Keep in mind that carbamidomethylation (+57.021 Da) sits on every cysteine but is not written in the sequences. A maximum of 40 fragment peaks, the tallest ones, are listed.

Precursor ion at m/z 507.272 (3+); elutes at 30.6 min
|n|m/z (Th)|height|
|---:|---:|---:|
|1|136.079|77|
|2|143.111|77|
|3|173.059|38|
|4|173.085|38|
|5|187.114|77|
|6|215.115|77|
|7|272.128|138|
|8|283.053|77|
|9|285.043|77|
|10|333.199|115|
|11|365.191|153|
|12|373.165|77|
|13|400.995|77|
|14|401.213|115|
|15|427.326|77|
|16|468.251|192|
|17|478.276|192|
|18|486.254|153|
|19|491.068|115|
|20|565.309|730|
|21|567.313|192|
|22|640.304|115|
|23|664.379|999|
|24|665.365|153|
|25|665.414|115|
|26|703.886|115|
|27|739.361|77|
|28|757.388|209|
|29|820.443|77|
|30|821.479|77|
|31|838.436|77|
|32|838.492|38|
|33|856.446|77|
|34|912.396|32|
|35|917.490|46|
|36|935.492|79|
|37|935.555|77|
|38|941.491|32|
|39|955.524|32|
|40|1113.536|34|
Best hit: EALTAVDGVVSIMSK (90%)
Mods: none; Chemical formula: C65H114N16O23S; Calculated mass: 1518.7963 Da; Intensity explained: 59%; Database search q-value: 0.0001; Neutral mass: 1518.794 Da
Assignments: int DG at 173.059; int VDG at 272.128; y_3 at 365.191; y_9++ at 468.251; y_4 at 478.276; y_5 at 565.309; b_6-H2O at 567.313; y_6 at 664.379; b_8 at 757.388; b_9-H2O at 838.436; b_9 at 856.446; y_9-H2O at 917.490; y_9 at 935.492; b_10 at 955.524

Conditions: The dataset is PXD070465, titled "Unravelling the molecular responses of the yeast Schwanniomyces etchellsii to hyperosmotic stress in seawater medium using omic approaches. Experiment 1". Sample details: organism: Schwanniomyces etchellsii; strain: CECT 11406; material: yeast cells. The digestion used trypsin. Instrument for these spectra: TripleTOF 6600+.